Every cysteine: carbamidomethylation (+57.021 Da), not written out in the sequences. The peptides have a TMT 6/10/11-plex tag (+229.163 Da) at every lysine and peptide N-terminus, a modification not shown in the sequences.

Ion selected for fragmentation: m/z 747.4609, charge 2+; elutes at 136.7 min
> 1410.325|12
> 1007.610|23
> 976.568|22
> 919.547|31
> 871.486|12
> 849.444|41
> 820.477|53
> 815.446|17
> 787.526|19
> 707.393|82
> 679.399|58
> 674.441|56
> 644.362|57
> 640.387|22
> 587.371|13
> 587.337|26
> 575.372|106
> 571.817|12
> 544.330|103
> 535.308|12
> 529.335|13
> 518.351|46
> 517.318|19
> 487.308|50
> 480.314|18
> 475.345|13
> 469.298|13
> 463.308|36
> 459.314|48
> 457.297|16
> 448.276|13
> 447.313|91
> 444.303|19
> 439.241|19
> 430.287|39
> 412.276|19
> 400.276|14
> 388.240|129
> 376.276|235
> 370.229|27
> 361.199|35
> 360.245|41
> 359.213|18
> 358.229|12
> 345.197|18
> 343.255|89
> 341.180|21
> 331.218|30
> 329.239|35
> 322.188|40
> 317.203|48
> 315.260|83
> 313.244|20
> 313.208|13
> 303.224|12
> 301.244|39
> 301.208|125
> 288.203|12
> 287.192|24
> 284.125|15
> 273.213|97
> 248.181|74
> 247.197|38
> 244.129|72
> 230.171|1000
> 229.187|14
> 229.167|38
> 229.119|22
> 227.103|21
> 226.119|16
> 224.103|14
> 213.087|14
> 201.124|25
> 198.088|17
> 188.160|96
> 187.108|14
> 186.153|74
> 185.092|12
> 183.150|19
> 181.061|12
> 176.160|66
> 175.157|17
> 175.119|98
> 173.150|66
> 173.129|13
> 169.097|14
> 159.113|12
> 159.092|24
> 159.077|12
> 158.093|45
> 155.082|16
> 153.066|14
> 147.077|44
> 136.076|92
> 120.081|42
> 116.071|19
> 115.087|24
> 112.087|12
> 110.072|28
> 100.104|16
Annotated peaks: y1 +K at 376.276; y2 +A at 447.313; y3 +A at 518.351; y4 +G at 575.372; y5 +V at 674.441; y6 +L at 787.526; y8 +GY at 1007.610; b1 +A at 301.208; b2 +S at 388.240; b3 +V at 487.308; b4 +G at 544.330; b5 +Y at 707.393; b6 +L at 820.477; b7 +V at 919.547; b8 +G at 976.568; y2-NH3 at 430.287; b2-H2O at 370.229; b3-H2O at 469.298; a1 at 273.213; a2 at 360.245; a3 at 459.314; a5 at 679.399; internal SVG-H2O at 226.119; internal SVG at 244.129; immonium Y at 136.076; intact tag at 230.171
First choice: ASVGYLVGAAK [99%]
Mods: only the fixed ones | Explained intensity: 56% | Bonds covered: 10 of 10 | Taxon: Emiliania huxleyi | Neutral mass: 1492.907 Da | Termini: one end was not made by the enzyme | Order not shown by the fragments: none

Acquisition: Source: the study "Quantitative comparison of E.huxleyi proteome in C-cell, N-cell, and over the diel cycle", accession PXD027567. This sample is of Emiliania huxleyi origin. Peptides were generated by digestion with trypsin. Which instrument and fragmentation? Q Exactive HF and HCD.